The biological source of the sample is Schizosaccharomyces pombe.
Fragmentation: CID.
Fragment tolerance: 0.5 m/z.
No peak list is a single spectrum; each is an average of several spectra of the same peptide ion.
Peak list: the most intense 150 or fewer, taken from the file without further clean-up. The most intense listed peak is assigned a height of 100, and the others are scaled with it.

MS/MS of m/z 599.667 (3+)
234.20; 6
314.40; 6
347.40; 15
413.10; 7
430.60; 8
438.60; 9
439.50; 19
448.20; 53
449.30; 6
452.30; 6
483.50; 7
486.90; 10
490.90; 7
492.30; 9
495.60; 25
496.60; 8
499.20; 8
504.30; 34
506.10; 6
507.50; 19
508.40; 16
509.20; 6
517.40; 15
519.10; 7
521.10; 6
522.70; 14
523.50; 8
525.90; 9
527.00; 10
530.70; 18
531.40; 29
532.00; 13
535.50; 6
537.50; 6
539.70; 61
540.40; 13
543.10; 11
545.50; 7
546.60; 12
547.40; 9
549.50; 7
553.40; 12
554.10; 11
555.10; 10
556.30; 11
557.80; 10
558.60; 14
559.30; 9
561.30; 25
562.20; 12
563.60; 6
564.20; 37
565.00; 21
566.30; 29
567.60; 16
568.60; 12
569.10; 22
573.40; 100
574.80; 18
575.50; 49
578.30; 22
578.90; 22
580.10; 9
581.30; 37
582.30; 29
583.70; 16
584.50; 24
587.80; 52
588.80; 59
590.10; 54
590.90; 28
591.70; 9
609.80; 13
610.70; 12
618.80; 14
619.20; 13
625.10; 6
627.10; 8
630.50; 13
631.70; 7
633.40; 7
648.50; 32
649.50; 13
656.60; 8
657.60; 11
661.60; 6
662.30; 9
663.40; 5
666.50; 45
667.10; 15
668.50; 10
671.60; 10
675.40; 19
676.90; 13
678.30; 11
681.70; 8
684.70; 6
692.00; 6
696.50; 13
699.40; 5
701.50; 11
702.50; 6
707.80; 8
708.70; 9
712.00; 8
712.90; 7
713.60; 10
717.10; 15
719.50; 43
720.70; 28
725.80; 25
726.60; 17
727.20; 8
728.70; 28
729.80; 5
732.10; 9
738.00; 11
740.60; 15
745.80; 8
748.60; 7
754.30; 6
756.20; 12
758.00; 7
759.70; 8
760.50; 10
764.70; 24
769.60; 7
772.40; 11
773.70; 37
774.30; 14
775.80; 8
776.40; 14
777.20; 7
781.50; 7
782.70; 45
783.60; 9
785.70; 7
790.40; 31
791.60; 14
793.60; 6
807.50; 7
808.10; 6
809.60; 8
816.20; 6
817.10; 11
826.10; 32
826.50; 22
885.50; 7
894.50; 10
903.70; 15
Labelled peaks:
234.20 y2
448.20 y4
449.30 y4 isotope
452.30 y9^2
504.30 b9^2
539.70 b10^2
561.30 y5
562.20 y5 isotope
575.50 b11^2
581.30 b5
618.80 b12^2
648.50 y6
649.50 y6 isotope
675.40 b13^2
719.50 y7
781.50 b7
782.70 b15^2
790.40 y8
791.60 y8 isotope
826.10 b16^2
894.50 b8
Proposed sequence: SHNNQSLLLAASLTLSK
ID confidence: 99%
Other candidates: none
Explained intensity: 23% | Source protein: Condensin complex subunit 1 (cnd1, O94679) | Stretches of unproven order: S1-Q5, S6-L7, T14-L15